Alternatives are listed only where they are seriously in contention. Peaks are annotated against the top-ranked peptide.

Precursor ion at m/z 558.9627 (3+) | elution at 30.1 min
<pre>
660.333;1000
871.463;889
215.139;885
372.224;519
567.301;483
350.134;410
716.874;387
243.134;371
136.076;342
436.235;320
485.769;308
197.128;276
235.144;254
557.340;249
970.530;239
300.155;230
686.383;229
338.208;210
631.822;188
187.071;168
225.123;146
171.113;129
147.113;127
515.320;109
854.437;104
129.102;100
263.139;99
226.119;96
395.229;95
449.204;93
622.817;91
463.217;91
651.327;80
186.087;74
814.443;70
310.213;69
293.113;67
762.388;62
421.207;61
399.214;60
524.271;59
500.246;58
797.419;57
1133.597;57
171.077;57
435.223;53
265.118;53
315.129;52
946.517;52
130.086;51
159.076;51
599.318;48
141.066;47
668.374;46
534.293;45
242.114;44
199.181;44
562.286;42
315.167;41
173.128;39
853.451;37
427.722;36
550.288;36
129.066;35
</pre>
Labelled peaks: {"147.113": "y1 +K", "372.224": "y3 +PQ", "557.340": "y5 +GK", "686.383": "y6 +E", "814.443": "y7 +Q", "871.463": "y8 +G", "436.235": "y8++", "970.530": "y9 +V", "485.769": "y9++", "1133.597": "y10 +Y", "567.301": "y10++", "631.822": "y11++ +E", "660.333": "y12++ +G", "716.874": "y13++ +L", "243.134": "b2 +EL", "129.102": "y1-H2O", "130.086": "y1-NH3", "668.374": "y6-H2O", "797.419": "y7-NH3", "399.214": "y7-NH3++", "853.451": "y8-H2O", "854.437": "y8-NH3", "427.722": "y8-NH3++", "622.817": "y11-H2O++", "651.327": "y12-H2O++", "225.123": "b2-H2O", "338.208": "b3-H2O", "395.229": "b4-H2O", "524.271": "b5-H2O", "215.139": "a2", "159.076": "internal-GE-CO", "171.113": "internal-LG", "186.087": "internal-GQ", "187.071": "internal-GE", "226.119": "internal-PQ", "235.144": "internal-YV-CO", "263.139": "internal-YV", "265.118": "internal-EY-CO", "293.113": "internal-EY", "300.155": "internal-LGE", "315.129": "internal-GQE", "315.167": "internal-EGK", "350.134": "internal-GEY", "449.204": "internal-GEYV", "463.217": "internal-LGEY", "136.076": "imm Y"}
Rank 1: ELLGEYVGQEGKPQK
Chance of being right: 0.99
Chemical formula: C74H119N19O25 | Calculated mass: 1673.8625 Da | Precursor error: +2.3 ppm | Measured neutral mass: 1673.866 Da | Residues whose order the peaks leave open: E1-L2, G11-K12, P13-Q14

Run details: Recorded for this sample: run type: standard. Fragmented using HCD. These are synthetic peptides, not a digest.